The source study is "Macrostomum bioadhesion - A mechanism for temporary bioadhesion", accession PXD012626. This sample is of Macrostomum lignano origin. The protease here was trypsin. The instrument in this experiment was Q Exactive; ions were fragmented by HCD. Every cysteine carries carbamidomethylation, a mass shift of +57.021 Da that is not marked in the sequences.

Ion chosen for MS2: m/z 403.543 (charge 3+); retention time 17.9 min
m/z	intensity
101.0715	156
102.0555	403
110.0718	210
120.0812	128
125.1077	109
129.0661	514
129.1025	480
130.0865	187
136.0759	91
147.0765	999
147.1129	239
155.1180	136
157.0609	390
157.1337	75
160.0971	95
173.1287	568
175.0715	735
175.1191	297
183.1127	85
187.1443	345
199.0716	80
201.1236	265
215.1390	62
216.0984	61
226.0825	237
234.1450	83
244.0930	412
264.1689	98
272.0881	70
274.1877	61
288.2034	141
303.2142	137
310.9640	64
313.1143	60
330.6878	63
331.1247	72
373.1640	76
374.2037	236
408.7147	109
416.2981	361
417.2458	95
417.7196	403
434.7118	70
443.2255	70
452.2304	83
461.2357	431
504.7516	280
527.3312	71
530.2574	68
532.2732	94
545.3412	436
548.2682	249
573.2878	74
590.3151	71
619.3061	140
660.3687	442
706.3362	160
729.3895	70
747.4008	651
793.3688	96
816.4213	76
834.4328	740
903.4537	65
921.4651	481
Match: LSSSSSDELRK - firm
Chemical formula: C48H85N15O21
Calculated mass: 1207.6044 Da
Matched intensity: 68%
Cleavages seen: 10 of 10
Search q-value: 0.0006
Order not shown by the fragments: none
Peak assignments: immonium E 102.0555; y1-18 129.1025; y1-17 130.0865; int SS-28 147.0765; y1 147.1129; int SS-18 157.0609; a2 173.1287; int SS 175.0715; b2-18 183.1127; b2 201.1236; y4-18^2 264.1689; y2 303.2142; y5^2 330.6878; y6^2 374.2037; y7-18^2 408.7147; y3 416.2981; y7^2 417.7196; y8-18^2 452.2304; y8^2 461.2357; y9^2 504.7516; y4-18 527.3312; y4 545.3412; y10^2 548.2682; y5 660.3687; y6-18 729.3895; y6 747.4008; y7-18 816.4213; y7 834.4328; y8-18 903.4537; y8 921.4651